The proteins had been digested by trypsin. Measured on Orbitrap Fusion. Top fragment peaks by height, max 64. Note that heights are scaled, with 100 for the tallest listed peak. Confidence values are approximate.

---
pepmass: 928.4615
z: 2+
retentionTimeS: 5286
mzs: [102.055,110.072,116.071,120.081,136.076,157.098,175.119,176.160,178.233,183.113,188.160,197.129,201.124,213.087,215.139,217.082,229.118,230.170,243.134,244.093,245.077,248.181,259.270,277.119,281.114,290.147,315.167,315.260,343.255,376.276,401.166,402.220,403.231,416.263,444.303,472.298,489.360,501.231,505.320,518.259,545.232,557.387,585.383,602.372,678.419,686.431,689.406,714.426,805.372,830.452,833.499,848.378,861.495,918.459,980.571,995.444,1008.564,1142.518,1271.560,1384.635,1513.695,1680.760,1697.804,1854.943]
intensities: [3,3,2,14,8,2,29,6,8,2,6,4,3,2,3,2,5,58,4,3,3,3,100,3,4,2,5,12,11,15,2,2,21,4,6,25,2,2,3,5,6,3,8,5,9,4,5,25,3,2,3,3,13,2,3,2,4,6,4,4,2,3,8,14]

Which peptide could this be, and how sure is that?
{"(tmt)-IEIEFFSNEDLDR": 0.90}

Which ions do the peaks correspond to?
102.055 [imm(E)]; 120.081 [imm(F)]; 175.119 [y(1)]; 230.170 [tag ion]; 290.147 [y(2)]; 315.260 [a(1)]; 343.255 [b(1)]; 403.231 [y(3)]; 444.303 [a(2)]; 472.298 [b(2)]; 501.231 [y(4)-NH3]; 518.259 [y(4)]; 557.387 [a(3)]; 585.383 [b(3)]; 686.431 [a(4)]; 714.426 [b(4)]; 833.499 [a(5)]; 848.378 [y(7)]; 861.495 [b(5)]; 980.571 [a(6)]; 995.444 [y(8)]; 1008.564 [b(6)]; 1142.518 [y(9)]; 1271.560 [y(10)]; 1384.635 [y(11)]; 1513.695 [y(12)]

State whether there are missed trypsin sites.
No.

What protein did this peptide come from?
Stage 0 sporulation protein J (spo0J, P26497), residues 260 to 272.

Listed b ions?
b1, b2, b3, b4, b5 and b6.